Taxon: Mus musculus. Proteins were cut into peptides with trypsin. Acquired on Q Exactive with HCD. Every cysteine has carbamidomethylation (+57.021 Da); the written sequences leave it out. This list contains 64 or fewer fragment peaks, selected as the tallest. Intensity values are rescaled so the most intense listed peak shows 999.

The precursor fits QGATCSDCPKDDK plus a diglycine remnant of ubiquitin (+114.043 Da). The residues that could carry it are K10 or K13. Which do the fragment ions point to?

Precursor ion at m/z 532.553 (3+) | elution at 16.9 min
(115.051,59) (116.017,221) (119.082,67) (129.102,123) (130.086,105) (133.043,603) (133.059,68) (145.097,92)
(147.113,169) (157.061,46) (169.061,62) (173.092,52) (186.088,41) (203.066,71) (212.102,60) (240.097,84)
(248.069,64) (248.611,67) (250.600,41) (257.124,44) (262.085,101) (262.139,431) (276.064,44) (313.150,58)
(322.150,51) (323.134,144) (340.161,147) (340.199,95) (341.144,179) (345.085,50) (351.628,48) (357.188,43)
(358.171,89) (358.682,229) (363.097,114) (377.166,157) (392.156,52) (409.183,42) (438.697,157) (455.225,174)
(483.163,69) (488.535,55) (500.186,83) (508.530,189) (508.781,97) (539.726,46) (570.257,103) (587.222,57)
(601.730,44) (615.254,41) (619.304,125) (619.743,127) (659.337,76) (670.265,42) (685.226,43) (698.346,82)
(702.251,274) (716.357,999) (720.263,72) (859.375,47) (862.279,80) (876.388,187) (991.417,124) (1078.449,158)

Modification site K10, peptide QGATCSDCPK(+114.04)DDK. y1 at 147.113, y2 at 262.139 and y3 at 377.166 will fit K10 but will not fit K13.

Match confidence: firm, 99%
Assignments: 147.11 [y1] | 262.14 [y2] | 377.17 [y3] | 619.30 [y4] | 716.36 [y5] | 358.68 [y5++] | 876.39 [y6] | 438.70 [y6++] | 991.42 [y7] | 1078.45 [y8] | 539.73 [y8++] | 619.74 [y9++] | 670.27 [y10++] | 186.09 [b2] | 257.12 [b3] | 358.17 [b4] | 720.26 [b7] | 129.10 [y1-H2O] | 130.09 [y1-NH3] | 698.35 [y5-H2O] | 169.06 [b2-NH3] | 240.10 [b3-NH3] | 340.16 [b4-H2O] | 341.14 [b4-NH3] | 500.19 [b5-H2O] | 587.22 [b6-H2O] | 702.25 [b7-H2O] | 862.28 [b8-H2O] | 601.73 [b10-NH3++] | 145.10 [internal AT-CO] | 173.09 [internal AT] | 203.07 [internal SD] | 248.07 [internal CS] | 262.09 [internal TC] | 276.06 [internal DC] | 340.20 [internal PK(+114.04)] | 345.09 [internal CSD-H2O] | 363.10 [internal CSD] | 455.23 [internal PK(+114.04)D] | 615.25 [internal DCPK(+114.04)] | 133.04 [C(cam) immonium]